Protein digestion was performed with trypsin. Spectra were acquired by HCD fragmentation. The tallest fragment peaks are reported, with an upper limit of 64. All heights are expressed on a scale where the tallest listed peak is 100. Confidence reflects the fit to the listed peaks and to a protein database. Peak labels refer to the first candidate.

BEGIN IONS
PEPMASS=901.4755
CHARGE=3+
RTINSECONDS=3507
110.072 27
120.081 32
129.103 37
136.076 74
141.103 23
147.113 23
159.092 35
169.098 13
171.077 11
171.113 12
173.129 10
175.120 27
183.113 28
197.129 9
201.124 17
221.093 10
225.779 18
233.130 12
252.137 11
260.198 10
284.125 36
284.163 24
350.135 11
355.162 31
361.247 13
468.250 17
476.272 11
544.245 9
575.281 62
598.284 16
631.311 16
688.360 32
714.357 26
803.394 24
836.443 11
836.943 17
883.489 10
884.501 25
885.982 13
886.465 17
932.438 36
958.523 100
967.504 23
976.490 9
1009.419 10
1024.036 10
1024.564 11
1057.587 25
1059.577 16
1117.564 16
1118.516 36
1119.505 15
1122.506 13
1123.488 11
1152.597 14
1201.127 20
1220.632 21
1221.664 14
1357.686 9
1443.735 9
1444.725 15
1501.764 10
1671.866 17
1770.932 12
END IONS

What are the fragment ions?
958.523 y9; 136.076 immonium Y; 129.103 y1-H2O; 284.125 internal PAD; 355.162 internal PADA; 183.113 b2-H2O; 110.072 immonium H; 714.357 y13-NH3²⁺; 1057.587 y10; 284.163 b3-H2O; 141.103 internal PA-CO; 967.504 y18²⁺; 147.113 y1; 1220.632 y11; 1201.127 y23²⁺; 1671.866 y16; 201.124 b2; 836.943 y16²⁺ isotope; 631.311 internal PADALY; 598.284 internal PSANLD; 1059.577 y20²⁺; 1444.725 y13; 1152.597 y22²⁺; 885.982 y17²⁺; 361.247 y3; 169.098 internal PA; 1770.932 y17; 171.113 internal GL; 476.272 y4; 836.443 y16²⁺; 1024.036 y19²⁺; 1501.764 y14; 173.129 a2; 260.198 y2; 1357.686 y12; 197.129 internal VP

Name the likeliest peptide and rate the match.
ISTPADALYVGLGSHYVPSANLDTLK
Match confidence: 0.99

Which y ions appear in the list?
y1, y2, y3, y4, y9, y10, y11, y12, y13, y14, y16, y17, y18, y19, y20, y22 and y23.

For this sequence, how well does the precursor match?
Calculated m/z: 901.4727; error: +3.1 ppm.

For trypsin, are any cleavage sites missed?
None.